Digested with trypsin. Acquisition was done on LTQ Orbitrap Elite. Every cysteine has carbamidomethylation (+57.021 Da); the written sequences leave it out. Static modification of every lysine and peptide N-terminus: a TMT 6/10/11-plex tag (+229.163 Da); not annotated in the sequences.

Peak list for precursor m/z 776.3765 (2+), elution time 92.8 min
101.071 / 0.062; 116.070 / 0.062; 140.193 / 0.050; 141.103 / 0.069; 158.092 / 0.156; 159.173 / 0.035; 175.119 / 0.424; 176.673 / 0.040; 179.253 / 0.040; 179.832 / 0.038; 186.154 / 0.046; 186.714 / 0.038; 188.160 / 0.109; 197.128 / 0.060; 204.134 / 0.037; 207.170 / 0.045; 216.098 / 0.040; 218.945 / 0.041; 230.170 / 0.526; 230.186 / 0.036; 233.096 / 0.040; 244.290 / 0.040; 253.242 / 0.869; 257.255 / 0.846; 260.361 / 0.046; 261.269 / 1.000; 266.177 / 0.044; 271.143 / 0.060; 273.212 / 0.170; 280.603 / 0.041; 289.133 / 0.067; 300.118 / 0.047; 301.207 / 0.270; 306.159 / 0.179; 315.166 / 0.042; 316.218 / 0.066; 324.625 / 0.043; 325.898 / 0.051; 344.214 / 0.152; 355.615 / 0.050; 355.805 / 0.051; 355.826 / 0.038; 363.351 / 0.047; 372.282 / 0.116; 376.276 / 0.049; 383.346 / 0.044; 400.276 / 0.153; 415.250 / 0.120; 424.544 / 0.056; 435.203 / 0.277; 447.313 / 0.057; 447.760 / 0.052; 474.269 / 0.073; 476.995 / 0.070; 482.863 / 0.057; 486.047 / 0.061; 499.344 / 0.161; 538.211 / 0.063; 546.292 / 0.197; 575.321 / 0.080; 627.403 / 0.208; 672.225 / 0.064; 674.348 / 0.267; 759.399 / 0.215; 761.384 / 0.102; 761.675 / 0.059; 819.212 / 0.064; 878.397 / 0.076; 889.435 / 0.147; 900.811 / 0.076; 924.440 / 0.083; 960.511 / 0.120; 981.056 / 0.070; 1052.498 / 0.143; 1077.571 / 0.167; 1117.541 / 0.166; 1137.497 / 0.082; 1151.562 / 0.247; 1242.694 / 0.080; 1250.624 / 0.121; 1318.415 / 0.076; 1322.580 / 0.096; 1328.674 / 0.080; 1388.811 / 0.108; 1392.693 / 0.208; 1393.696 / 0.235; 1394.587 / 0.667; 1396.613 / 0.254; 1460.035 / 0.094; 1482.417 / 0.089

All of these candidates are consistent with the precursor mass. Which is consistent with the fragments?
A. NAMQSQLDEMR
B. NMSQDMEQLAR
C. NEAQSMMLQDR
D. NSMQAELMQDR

Best fit: A

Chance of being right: 0.99
Identified fragments: Q immonium at 101.071, y1-NH3 at 158.092, y1 at 175.119, cleaved tag at 230.170, y2-NH3 at 289.133, y2 at 306.159, a1 at 316.218, b1 at 344.214, b2 at 415.250, y3 at 435.203, b3 at 546.292, b4 at 674.348, b5 at 761.384, y7 at 878.397, b6 at 889.435, b8 at 1117.541, y9 at 1137.497